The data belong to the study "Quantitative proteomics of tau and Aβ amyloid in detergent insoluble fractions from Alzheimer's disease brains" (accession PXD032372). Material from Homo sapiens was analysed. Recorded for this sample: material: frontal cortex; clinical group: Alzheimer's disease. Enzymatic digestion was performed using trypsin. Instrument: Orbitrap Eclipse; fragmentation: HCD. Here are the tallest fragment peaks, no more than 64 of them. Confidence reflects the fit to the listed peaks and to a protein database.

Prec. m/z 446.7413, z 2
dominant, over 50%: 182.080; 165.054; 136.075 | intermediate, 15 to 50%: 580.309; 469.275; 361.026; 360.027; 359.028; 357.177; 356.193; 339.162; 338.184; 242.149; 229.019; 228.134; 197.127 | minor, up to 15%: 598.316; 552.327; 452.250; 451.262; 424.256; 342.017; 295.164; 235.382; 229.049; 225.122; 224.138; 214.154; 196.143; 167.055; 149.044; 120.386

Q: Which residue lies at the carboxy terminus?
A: Tyrosine, written Y.

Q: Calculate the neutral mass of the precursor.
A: 891.468 Da, calculated as (m/z − 1.00728) × 2.

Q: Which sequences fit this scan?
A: {"QINLELY": 0.98}

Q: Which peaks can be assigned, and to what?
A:
* 136.075 = Y immonium
* 182.080 = y1
* 214.154 = a2
* 224.138 = b2-H2O
* 225.122 = b2-NH3
* 228.134 = internal IN
* 242.149 = b2
* 295.164 = y2
* 338.184 = b3-H2O
* 339.162 = b3-NH3
* 356.193 = b3
* 357.177 = internal NLE
* 451.262 = b4-H2O
* 452.250 = b4-NH3
* 469.275 = b4
* 580.309 = b5-H2O
* 598.316 = b5

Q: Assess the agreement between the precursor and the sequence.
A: A theoretical m/z of 446.7424 puts the error at -2.4 ppm.

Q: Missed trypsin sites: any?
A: No site was missed.

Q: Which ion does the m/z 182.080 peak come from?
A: The ion observed at m/z 182.080 is y1. It represents the last residue (Y), charge 1+.